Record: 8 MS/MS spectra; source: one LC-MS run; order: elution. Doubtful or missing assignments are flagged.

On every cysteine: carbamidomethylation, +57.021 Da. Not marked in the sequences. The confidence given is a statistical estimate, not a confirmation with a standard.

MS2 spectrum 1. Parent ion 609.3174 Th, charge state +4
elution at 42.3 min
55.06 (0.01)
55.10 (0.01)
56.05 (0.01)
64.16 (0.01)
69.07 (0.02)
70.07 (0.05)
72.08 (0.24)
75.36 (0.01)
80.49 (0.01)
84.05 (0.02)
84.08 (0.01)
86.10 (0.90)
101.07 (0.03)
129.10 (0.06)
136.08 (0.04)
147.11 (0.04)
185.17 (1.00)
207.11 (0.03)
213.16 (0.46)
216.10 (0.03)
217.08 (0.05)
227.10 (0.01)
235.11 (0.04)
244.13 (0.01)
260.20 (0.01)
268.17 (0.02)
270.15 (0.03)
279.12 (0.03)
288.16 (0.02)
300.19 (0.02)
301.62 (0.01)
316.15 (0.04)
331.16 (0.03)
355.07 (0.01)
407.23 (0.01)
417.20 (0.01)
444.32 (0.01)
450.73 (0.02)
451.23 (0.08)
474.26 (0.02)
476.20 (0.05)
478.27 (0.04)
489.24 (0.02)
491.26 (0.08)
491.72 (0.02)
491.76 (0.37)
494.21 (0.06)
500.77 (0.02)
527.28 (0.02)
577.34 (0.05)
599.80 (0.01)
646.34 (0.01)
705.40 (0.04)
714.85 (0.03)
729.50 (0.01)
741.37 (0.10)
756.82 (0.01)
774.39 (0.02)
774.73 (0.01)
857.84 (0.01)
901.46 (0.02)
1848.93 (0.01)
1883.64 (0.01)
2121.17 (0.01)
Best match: IVSSIEQKEESKGNEAQVAM(+15.99)IK
Probability: 90%
Elemental formula: C102H176N28O38S
Calculated monoisotopic mass: 2433.2421 Da
Precursor error: -0.7 ppm
Intensity explained: 70%
Bonds covered: 10 of 21
Fragment ions:
55.06 (0.01) [n/a]
55.10 (0.01) [n/a]
56.05 (0.01) [n/a]
64.16 (0.01) [n/a]
69.07 (0.02) [n/a]
70.07 (0.05) [n/a]
72.08 (0.24) [V immonium]
75.36 (0.01) [n/a]
80.49 (0.01) [n/a]
84.05 (0.02) [E-18 immonium]
84.08 (0.01) [K-17 immonium]
86.10 (0.90) [L/I immonium]
101.07 (0.03) [Q immonium]
129.10 (0.06) [y1-18]
136.08 (0.04) [n/a]
147.11 (0.04) [y1]
185.17 (1.00) [a2]
207.11 (0.03) [n/a]
213.16 (0.46) [b2]
216.10 (0.03) [n/a]
217.08 (0.05) [int ES]
227.10 (0.01) [n/a]
235.11 (0.04) [n/a]
244.13 (0.01) [n/a]
260.20 (0.01) [y2]
268.17 (0.02) [n/a]
270.15 (0.03) [int SSI-18]
279.12 (0.03) [n/a]
288.16 (0.02) [int SSI]
300.19 (0.02) [b3]
301.62 (0.01) [n/a]
316.15 (0.04) [n/a]
331.16 (0.03) [n/a]
355.07 (0.01) [n/a]
407.23 (0.01) [y3]
417.20 (0.01) [int SSIE]
444.32 (0.01) [n/a]
450.73 (0.02) [n/a]
451.23 (0.08) [n/a]
474.26 (0.02) [n/a]
476.20 (0.05) [n/a]
478.27 (0.04) [y4]
489.24 (0.02) [n/a]
491.26 (0.08) [n/a]
491.72 (0.02) [n/a]
491.76 (0.37) [n/a]
494.21 (0.06) [n/a]
500.77 (0.02) [n/a]
527.28 (0.02) [n/a]
577.34 (0.05) [y5]
599.80 (0.01) [n/a]
646.34 (0.01) [y12^2]
705.40 (0.04) [y6]
714.85 (0.03) [n/a]
729.50 (0.01) [n/a]
741.37 (0.10) [y20^3]
756.82 (0.01) [n/a]
774.39 (0.02) [y21^3]
774.73 (0.01) [n/a]
857.84 (0.01) [n/a]
901.46 (0.02) [n/a]
1848.93 (0.01) [n/a]
1883.64 (0.01) [n/a]
2121.17 (0.01) [n/a]

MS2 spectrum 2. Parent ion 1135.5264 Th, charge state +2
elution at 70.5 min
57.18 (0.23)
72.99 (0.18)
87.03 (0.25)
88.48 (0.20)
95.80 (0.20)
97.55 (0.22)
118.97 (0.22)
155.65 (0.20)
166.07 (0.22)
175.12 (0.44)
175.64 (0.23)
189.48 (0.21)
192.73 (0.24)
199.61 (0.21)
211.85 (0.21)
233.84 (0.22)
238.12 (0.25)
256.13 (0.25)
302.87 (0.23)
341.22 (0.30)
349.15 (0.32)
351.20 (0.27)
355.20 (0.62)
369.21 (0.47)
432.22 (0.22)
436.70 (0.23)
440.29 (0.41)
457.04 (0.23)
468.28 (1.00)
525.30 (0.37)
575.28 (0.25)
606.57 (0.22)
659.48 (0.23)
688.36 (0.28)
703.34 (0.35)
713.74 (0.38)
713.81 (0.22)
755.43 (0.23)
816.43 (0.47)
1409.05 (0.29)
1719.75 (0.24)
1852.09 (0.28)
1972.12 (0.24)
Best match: IPSAVGYQPTLSTDM(+15.99)GGM(+15.99)QER
Probability: 90%
Elemental formula: C94H152N26O35S2
Calculated monoisotopic mass: 2269.0355 Da
Precursor error: +1.2 ppm
Intensity explained: 47%
Bonds covered: 7 of 20
Fragment ions:
57.18 (0.23) [n/a]
72.99 (0.18) [n/a]
87.03 (0.25) [n/a]
88.48 (0.20) [n/a]
95.80 (0.20) [n/a]
97.55 (0.22) [n/a]
118.97 (0.22) [n/a]
155.65 (0.20) [n/a]
166.07 (0.22) [n/a]
175.12 (0.44) [y1]
175.64 (0.23) [n/a]
189.48 (0.21) [n/a]
192.73 (0.24) [n/a]
199.61 (0.21) [n/a]
211.85 (0.21) [n/a]
233.84 (0.22) [n/a]
238.12 (0.25) [int PSA-18]
256.13 (0.25) [int PSA]
302.87 (0.23) [n/a]
341.22 (0.30) [a4]
349.15 (0.32) [int GYQ]
351.20 (0.27) [b4-18]
355.20 (0.62) [int PSAV]
369.21 (0.47) [b4]
432.22 (0.22) [y3]
436.70 (0.23) [n/a]
440.29 (0.41) [a5]
457.04 (0.23) [n/a]
468.28 (1.00) [b5]
525.30 (0.37) [b6]
575.28 (0.25) [int PSAVGY]
606.57 (0.22) [n/a]
659.48 (0.23) [n/a]
688.36 (0.28) [b7]
703.34 (0.35) [n/a]
713.74 (0.38) [n/a]
713.81 (0.22) [n/a]
755.43 (0.23) [n/a]
816.43 (0.47) [b8]
1409.05 (0.29) [n/a]
1719.75 (0.24) [n/a]
1852.09 (0.28) [n/a]
1972.12 (0.24) [n/a]

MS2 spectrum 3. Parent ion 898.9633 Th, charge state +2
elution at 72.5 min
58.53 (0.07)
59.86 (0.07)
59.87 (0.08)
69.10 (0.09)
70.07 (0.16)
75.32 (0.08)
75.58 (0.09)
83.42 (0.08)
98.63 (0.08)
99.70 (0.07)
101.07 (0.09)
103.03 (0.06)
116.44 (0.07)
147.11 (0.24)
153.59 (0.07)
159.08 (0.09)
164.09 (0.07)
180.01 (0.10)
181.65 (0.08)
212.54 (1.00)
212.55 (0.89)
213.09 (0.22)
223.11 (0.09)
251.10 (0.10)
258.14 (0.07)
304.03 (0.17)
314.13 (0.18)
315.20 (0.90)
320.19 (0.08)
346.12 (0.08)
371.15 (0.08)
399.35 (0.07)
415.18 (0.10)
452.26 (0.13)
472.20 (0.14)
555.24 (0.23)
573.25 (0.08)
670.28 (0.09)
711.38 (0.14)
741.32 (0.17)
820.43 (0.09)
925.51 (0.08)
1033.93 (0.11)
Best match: ASPDTTWITLSTAHPAK
Probability: 99%
Elemental formula: C80H125N21O26
Calculated monoisotopic mass: 1795.9105 Da
Precursor error: +0.9 ppm
Intensity explained: 39%
Bonds covered: 9 of 16
Fragment ions:
58.53 (0.07) [n/a]
59.86 (0.07) [n/a]
59.87 (0.08) [n/a]
69.10 (0.09) [n/a]
70.07 (0.16) [P immonium]
75.32 (0.08) [n/a]
75.58 (0.09) [n/a]
83.42 (0.08) [n/a]
98.63 (0.08) [n/a]
99.70 (0.07) [n/a]
101.07 (0.09) [n/a]
103.03 (0.06) [n/a]
116.44 (0.07) [n/a]
147.11 (0.24) [y1]
153.59 (0.07) [n/a]
159.08 (0.09) [b2]
164.09 (0.07) [n/a]
180.01 (0.10) [n/a]
181.65 (0.08) [n/a]
212.54 (1.00) [n/a]
212.55 (0.89) [n/a]
213.09 (0.22) [n/a]
223.11 (0.09) [n/a]
251.10 (0.10) [n/a]
258.14 (0.07) [n/a]
304.03 (0.17) [n/a]
314.13 (0.18) [int PDT]
315.20 (0.90) [y3]
320.19 (0.08) [n/a]
346.12 (0.08) [n/a]
371.15 (0.08) [b4]
399.35 (0.07) [n/a]
415.18 (0.10) [int PDTT]
452.26 (0.13) [y4]
472.20 (0.14) [b5]
555.24 (0.23) [b6-18]
573.25 (0.08) [b6]
670.28 (0.09) [n/a]
711.38 (0.14) [y7]
741.32 (0.17) [b7-18]
820.43 (0.09) [n/a]
925.51 (0.08) [y9]
1033.93 (0.11) [n/a]

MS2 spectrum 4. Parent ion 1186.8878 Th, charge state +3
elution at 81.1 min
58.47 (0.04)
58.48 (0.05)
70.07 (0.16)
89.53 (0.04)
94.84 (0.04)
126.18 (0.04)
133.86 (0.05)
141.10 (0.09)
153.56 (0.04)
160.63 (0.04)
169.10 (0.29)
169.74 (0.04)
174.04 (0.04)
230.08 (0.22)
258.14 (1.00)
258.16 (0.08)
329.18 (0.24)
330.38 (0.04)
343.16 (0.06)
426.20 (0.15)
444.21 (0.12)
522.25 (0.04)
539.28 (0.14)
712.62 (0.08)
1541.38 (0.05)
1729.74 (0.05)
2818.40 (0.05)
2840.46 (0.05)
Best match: DNLTLWTSDMNEPEKEEKPEETKQEEVAPAA
Probability: 60%
Fragment ions:
58.47 (0.04) [n/a]
58.48 (0.05) [n/a]
70.07 (0.16) [P immonium]
89.53 (0.04) [n/a]
94.84 (0.04) [n/a]
126.18 (0.04) [n/a]
133.86 (0.05) [n/a]
141.10 (0.09) [int AP-28]
153.56 (0.04) [n/a]
160.63 (0.04) [n/a]
169.10 (0.29) [int AP]
169.74 (0.04) [n/a]
174.04 (0.04) [n/a]
230.08 (0.22) [b2]
258.14 (1.00) [y3]
258.16 (0.08) [n/a]
329.18 (0.24) [y4]
330.38 (0.04) [n/a]
343.16 (0.06) [b3]
426.20 (0.15) [b4-18]
444.21 (0.12) [b4]
522.25 (0.04) [n/a]
539.28 (0.14) [b5-18]
712.62 (0.08) [n/a]
1541.38 (0.05) [n/a]
1729.74 (0.05) [n/a]
2818.40 (0.05) [n/a]
2840.46 (0.05) [n/a]

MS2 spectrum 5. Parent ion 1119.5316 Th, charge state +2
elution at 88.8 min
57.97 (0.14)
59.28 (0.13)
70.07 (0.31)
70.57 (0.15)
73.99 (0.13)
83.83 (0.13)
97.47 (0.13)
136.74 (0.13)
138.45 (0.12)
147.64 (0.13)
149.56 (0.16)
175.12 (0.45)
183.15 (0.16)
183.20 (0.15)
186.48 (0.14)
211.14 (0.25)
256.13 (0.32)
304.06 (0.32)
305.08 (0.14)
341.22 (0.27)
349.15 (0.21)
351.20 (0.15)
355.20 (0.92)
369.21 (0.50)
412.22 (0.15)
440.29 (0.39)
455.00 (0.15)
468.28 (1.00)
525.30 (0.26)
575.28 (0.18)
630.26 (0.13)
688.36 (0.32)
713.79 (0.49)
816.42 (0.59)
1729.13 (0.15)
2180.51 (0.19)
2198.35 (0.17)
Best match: IPSAVGYQPTLSTDMGGMQER
Probability: 90%
Elemental formula: C94H152N26O33S2
Calculated monoisotopic mass: 2237.0457 Da
Precursor error: +1.3 ppm
Intensity explained: 66%
Bonds covered: 7 of 20
Fragment ions:
57.97 (0.14) [n/a]
59.28 (0.13) [n/a]
70.07 (0.31) [P immonium]
70.57 (0.15) [n/a]
73.99 (0.13) [n/a]
83.83 (0.13) [n/a]
97.47 (0.13) [n/a]
136.74 (0.13) [n/a]
138.45 (0.12) [n/a]
147.64 (0.13) [n/a]
149.56 (0.16) [n/a]
175.12 (0.45) [y1]
183.15 (0.16) [a2]
183.20 (0.15) [n/a]
186.48 (0.14) [n/a]
211.14 (0.25) [b2]
256.13 (0.32) [int PSA]
304.06 (0.32) [n/a]
305.08 (0.14) [n/a]
341.22 (0.27) [a4]
349.15 (0.21) [int GYQ]
351.20 (0.15) [b4-18]
355.20 (0.92) [int PSAV]
369.21 (0.50) [b4]
412.22 (0.15) [int PSAVG]
440.29 (0.39) [a5]
455.00 (0.15) [n/a]
468.28 (1.00) [b5]
525.30 (0.26) [b6]
575.28 (0.18) [int PSAVGY]
630.26 (0.13) [n/a]
688.36 (0.32) [b7]
713.79 (0.49) [n/a]
816.42 (0.59) [b8]
1729.13 (0.15) [n/a]
2180.51 (0.19) [n/a]
2198.35 (0.17) [n/a]

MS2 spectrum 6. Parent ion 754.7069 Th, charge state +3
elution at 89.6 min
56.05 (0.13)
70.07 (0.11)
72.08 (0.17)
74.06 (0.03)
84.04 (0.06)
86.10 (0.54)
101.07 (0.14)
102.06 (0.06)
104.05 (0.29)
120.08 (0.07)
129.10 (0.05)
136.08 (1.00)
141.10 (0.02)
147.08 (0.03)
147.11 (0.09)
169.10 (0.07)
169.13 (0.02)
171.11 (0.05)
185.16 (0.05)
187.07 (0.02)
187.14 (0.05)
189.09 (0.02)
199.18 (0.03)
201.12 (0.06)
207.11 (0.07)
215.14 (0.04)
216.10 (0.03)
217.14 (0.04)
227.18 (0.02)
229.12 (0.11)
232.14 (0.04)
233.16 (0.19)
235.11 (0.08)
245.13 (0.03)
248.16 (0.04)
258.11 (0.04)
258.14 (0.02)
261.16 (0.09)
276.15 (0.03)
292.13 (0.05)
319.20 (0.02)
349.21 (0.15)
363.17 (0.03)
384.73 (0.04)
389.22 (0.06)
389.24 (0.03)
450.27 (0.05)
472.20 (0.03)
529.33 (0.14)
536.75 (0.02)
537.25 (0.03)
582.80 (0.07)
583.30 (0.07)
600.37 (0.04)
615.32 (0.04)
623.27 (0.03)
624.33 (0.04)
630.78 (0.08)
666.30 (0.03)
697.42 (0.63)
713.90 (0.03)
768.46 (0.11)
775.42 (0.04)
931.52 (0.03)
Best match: IGEGDTGLNTGGMGAYAPAPIATK
Probability: 90%
Elemental formula: C97H156N26O34S
Calculated monoisotopic mass: 2261.0998 Da
Precursor error: -0.4 ppm
Intensity explained: 67%
Bonds covered: 11 of 23
Fragment ions:
56.05 (0.13) [n/a]
70.07 (0.11) [P immonium]
72.08 (0.17) [n/a]
74.06 (0.03) [y1^2]
84.04 (0.06) [E-18 immonium]
86.10 (0.54) [L/I immonium]
101.07 (0.14) [n/a]
102.06 (0.06) [E immonium]
104.05 (0.29) [M immonium]
120.08 (0.07) [n/a]
129.10 (0.05) [y1-18]
136.08 (1.00) [Y immonium]
141.10 (0.02) [int AP-28]
147.08 (0.03) [n/a]
147.11 (0.09) [y1]
169.10 (0.07) [int AP]
169.13 (0.02) [n/a]
171.11 (0.05) [b2]
185.16 (0.05) [n/a]
187.07 (0.02) [int GE]
187.14 (0.05) [n/a]
189.09 (0.02) [n/a]
199.18 (0.03) [n/a]
201.12 (0.06) [n/a]
207.11 (0.07) [int AY-28]
215.14 (0.04) [n/a]
216.10 (0.03) [int NT]
217.14 (0.04) [n/a]
227.18 (0.02) [n/a]
229.12 (0.11) [n/a]
232.14 (0.04) [n/a]
233.16 (0.19) [n/a]
235.11 (0.08) [int AY]
245.13 (0.03) [n/a]
248.16 (0.04) [y2]
258.11 (0.04) [n/a]
258.14 (0.02) [n/a]
261.16 (0.09) [n/a]
276.15 (0.03) [n/a]
292.13 (0.05) [int GAY]
319.20 (0.02) [y3]
349.21 (0.15) [y7^2]
363.17 (0.03) [int GAYA]
384.73 (0.04) [y8^2]
389.22 (0.06) [n/a]
389.24 (0.03) [n/a]
450.27 (0.05) [int PAPIA]
472.20 (0.03) [b5]
529.33 (0.14) [y5]
536.75 (0.02) [n/a]
537.25 (0.03) [n/a]
582.80 (0.07) [n/a]
583.30 (0.07) [n/a]
600.37 (0.04) [y6]
615.32 (0.04) [y13-18^2]
623.27 (0.03) [n/a]
624.33 (0.04) [y13^2]
630.78 (0.08) [n/a]
666.30 (0.03) [n/a]
697.42 (0.63) [y7]
713.90 (0.03) [n/a]
768.46 (0.11) [y8]
775.42 (0.04) [n/a]
931.52 (0.03) [y9]

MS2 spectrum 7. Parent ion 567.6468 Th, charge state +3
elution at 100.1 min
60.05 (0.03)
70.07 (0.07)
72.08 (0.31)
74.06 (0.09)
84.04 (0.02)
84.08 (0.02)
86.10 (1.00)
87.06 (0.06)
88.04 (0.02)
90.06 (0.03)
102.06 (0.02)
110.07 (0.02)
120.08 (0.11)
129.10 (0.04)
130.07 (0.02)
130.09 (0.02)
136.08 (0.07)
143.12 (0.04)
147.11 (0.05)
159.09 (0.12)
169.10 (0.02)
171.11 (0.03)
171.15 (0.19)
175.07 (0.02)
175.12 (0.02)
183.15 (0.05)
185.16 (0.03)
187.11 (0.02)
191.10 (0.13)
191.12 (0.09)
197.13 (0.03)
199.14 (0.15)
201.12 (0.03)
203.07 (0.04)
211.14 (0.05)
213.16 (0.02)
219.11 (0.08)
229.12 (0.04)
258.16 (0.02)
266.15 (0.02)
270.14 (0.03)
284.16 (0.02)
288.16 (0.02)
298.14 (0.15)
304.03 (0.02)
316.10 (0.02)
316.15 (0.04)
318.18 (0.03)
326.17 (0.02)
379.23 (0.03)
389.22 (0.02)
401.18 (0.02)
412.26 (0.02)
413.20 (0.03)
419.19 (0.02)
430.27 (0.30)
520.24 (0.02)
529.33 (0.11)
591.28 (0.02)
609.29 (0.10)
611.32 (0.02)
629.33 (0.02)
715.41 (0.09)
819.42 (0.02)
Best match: VVLDTGSSNLWVPSVK
Probability: 90%
Elemental formula: C77H125N19O24
Calculated monoisotopic mass: 1699.9145 Da
Precursor error: +2.4 ppm
Intensity explained: 67%
Bonds covered: 5 of 15
Fragment ions:
60.05 (0.03) [S immonium]
70.07 (0.07) [P immonium]
72.08 (0.31) [V immonium]
74.06 (0.09) [y1^2]
84.04 (0.02) [n/a]
84.08 (0.02) [K-17 immonium]
86.10 (1.00) [L/I immonium]
87.06 (0.06) [N immonium]
88.04 (0.02) [D immonium]
90.06 (0.03) [n/a]
102.06 (0.02) [n/a]
110.07 (0.02) [n/a]
120.08 (0.11) [n/a]
129.10 (0.04) [y1-18]
130.07 (0.02) [n/a]
130.09 (0.02) [y1-17]
136.08 (0.07) [n/a]
143.12 (0.04) [n/a]
147.11 (0.05) [y1]
159.09 (0.12) [W immonium]
169.10 (0.02) [int SV-18]
171.11 (0.03) [n/a]
171.15 (0.19) [a2]
175.07 (0.02) [int SS]
175.12 (0.02) [n/a]
183.15 (0.05) [n/a]
185.16 (0.03) [int VL-28]
187.11 (0.02) [int SV]
191.10 (0.13) [n/a]
191.12 (0.09) [n/a]
197.13 (0.03) [int VP]
199.14 (0.15) [b2]
201.12 (0.03) [int LD-28]
203.07 (0.04) [n/a]
211.14 (0.05) [n/a]
213.16 (0.02) [int VL]
219.11 (0.08) [n/a]
229.12 (0.04) [int LD]
258.16 (0.02) [n/a]
266.15 (0.02) [int VPS-18]
270.14 (0.03) [n/a]
284.16 (0.02) [int VPS]
288.16 (0.02) [n/a]
298.14 (0.15) [n/a]
304.03 (0.02) [n/a]
316.10 (0.02) [n/a]
316.15 (0.04) [n/a]
318.18 (0.03) [n/a]
326.17 (0.02) [n/a]
379.23 (0.03) [n/a]
389.22 (0.02) [n/a]
401.18 (0.02) [n/a]
412.26 (0.02) [y4-18]
413.20 (0.03) [n/a]
419.19 (0.02) [n/a]
430.27 (0.30) [y4]
520.24 (0.02) [n/a]
529.33 (0.11) [y5]
591.28 (0.02) [n/a]
609.29 (0.10) [n/a]
611.32 (0.02) [n/a]
629.33 (0.02) [y12-17^2]
715.41 (0.09) [y6]
819.42 (0.02) [n/a]

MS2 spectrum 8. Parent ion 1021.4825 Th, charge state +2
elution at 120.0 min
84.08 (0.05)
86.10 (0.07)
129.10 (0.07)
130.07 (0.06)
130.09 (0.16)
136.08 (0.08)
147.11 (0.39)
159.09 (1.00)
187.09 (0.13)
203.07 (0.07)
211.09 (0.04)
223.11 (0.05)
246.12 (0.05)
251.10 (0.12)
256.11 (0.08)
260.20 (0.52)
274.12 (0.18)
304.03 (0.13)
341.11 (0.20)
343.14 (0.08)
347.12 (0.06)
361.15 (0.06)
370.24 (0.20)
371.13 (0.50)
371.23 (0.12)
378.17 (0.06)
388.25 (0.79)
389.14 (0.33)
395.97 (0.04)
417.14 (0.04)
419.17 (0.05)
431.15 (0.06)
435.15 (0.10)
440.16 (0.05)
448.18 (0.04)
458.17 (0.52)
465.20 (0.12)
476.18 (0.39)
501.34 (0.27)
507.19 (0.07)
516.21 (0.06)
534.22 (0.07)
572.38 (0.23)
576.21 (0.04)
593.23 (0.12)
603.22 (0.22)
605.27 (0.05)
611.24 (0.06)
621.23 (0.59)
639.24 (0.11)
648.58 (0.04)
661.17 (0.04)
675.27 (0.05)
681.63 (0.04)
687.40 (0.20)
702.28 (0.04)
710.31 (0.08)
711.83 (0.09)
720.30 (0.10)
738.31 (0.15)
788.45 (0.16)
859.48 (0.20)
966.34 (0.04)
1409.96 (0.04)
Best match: no peptide assigned

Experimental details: Species sampled: Cryptococcus neoformans VNI. Sample details: strain: clinical isolate 2807 (VNI); material: cytoplasmic protein extract of yeast cells; medium: minimal medium. Protease for the digest: trypsin. The measurements were made on Q Exactive HF.